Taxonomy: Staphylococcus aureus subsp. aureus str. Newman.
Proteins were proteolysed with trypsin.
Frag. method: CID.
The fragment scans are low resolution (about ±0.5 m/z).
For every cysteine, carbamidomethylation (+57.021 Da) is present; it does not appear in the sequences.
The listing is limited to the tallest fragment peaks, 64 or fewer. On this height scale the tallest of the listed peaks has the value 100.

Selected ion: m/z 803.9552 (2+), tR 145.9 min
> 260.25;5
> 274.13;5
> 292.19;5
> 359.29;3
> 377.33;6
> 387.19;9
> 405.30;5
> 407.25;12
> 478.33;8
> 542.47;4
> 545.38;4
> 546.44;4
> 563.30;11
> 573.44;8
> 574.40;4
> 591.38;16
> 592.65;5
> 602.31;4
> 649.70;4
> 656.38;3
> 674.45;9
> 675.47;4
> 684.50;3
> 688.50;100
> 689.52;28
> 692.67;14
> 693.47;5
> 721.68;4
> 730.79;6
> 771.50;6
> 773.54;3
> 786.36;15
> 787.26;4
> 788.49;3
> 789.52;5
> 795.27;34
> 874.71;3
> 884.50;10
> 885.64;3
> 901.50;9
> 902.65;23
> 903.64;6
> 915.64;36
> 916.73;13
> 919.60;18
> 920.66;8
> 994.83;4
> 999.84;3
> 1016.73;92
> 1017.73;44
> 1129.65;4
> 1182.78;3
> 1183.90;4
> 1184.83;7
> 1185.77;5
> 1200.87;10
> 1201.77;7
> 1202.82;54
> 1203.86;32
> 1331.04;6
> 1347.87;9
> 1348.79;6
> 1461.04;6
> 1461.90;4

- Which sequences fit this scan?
  1) FGSLWTNIPLAFLK - 0.99

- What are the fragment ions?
  - y2, 260.25
- y3, 407.25
- y4, 478.33
- y6, 688.50
- y8, 915.64
- y9, 1016.73
- y10, 1202.82
- b3, 292.19
- b4, 405.30
- b6, 692.67
- b8, 919.60
- b10, 1129.65
- b11, 1200.87
- b12, 1347.87
- b13, 1461.04
- y10-H2O, 1184.83
- b3-H2O, 274.13
- b4-H2O, 387.19
- b6-H2O, 674.45
- b7-NH3, 789.52
- b8-H2O, 901.50
- b8-NH3, 902.65
- b11-H2O, 1182.78
- a4, 377.33
- a5, 563.30
- b5-H2O or y5-H2O, 573.44
- b5 or y5, 591.38
- precursor-H2O(2+), 795.27
- b6-H2O+i, 675.47
- y6+i, 689.52
- b8-NH3+i, 903.64
- y8+i, 916.73
- b8+i, 920.66
- y9+i, 1017.73
- b11+i, 1201.77
- y10+i, 1203.86
- b12+i, 1348.79
- b13+i, 1461.90